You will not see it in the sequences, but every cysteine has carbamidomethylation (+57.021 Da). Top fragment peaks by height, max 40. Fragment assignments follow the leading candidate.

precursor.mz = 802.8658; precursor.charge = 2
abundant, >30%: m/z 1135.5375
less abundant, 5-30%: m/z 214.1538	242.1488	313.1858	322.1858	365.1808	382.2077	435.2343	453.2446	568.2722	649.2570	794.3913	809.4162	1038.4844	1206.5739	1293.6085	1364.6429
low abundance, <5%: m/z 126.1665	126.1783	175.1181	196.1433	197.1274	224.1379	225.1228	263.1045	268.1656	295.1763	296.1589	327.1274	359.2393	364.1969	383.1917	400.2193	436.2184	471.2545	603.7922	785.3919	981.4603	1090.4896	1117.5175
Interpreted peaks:
y1: 175.1181
Leading candidate: QQALMAEVADEDER (60%)
Observed mass: 1603.717 Da
Likely co-fragmented peptide: QLASAPGGDSYAEALR, 2+, precursor 803.40. Ions: b2 242.1488, b3 313.1858, y3 359.2393, b4 400.2193, b5 471.2545, y7 809.4162, y9 981.4603, y10 1038.4844, y11 1135.5375, y12 1206.5739, y13 1293.6085, y14 1364.6429

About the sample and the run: The sample is from Mycobacterium tuberculosis H37Rv. Proteolytic enzyme: trypsin. These spectra were measured on Orbitrap Eclipse.